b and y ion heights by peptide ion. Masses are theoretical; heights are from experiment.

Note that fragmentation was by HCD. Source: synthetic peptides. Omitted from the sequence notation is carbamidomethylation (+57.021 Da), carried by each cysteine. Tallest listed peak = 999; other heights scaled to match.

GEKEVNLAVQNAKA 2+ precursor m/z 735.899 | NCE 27
218.150 454 y2
289.187 182 y3
315.166 182 b3
403.230 363 y4
444.209 636 b4
531.289 454 y5
543.277 726 b5
627.328 182 b12 2+
630.357 363 y6
642.867 818 y12 2+
691.375 272 b13 2+
701.394 908 y7
770.404 363 b7
814.478 363 y8
841.441 363 b8
928.521 999 y9
940.510 363 b9
1027.589 726 y10
1068.568 272 b10
1156.632 545 y11
1253.648 363 b12

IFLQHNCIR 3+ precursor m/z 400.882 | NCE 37
175.119 380 y1
261.160 130 b2
288.203 120 y2
350.171 500 y5 2+
414.201 10 y6 2+
448.234 290 y3
470.743 40 y7 2+
544.277 30 y8 2+
562.277 999 y4
699.336 949 y5
827.394 450 y6
940.478 40 y7

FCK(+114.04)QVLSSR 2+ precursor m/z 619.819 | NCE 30
175.119 110 y1
262.151 190 y2
308.106 260 b2
349.183 699 y3
462.267 629 y4
466.270 200 y7 2+
546.285 500 y8 2+
550.244 310 b3
561.336 490 y5
678.303 80 b4
689.394 879 y6
777.371 100 b5
890.455 140 b6
931.532 999 y7
977.487 40 b7
1091.563 110 y8

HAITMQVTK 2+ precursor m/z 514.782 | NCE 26
147.113 440 y1
209.103 745 b2
248.160 372 y2
322.187 135 b3
341.671 68 b6 2+
347.229 68 y3
391.205 34 b7 2+
423.235 51 b4
441.729 51 b8 2+
554.276 68 b5
606.328 68 y5
682.334 237 b6
707.376 322 y6
781.403 288 b7
820.460 999 y7
891.497 677 y8

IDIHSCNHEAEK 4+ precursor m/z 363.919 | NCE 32
147.113 999 y1
229.118 150 b2
240.134 300 b4 2+
276.155 290 y2
307.151 150 y5 2+
347.193 539 y3
364.172 60 y6 2+
371.158 519 y9 3+
408.852 30 y10 3+
444.187 110 y7 2+
447.195 60 y11 3+
476.235 420 y4
487.703 490 y8 2+
556.233 390 y9 2+
613.294 150 y5
887.368 90 y7
974.400 230 y8

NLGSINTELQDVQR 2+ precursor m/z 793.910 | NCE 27
175.119 120 y1
228.134 709 b2
285.156 210 b3
303.178 190 y2
372.188 380 b4
402.246 170 y3
485.272 70 b5
517.273 280 y4
551.778 30 y9 2+
599.315 100 b6
608.320 30 y10 2+
645.331 350 y5
651.836 10 y11 2+
680.347 80 y12 2+
700.362 50 b7
736.889 100 y13 2+
758.416 440 y6
829.405 30 b8
887.458 360 y7
942.489 20 b9
988.506 430 y8
1070.548 20 b10
1102.549 999 y9
1185.575 20 b11
1215.633 320 y10
1284.643 20 b12
1302.665 210 y11
1359.686 599 y12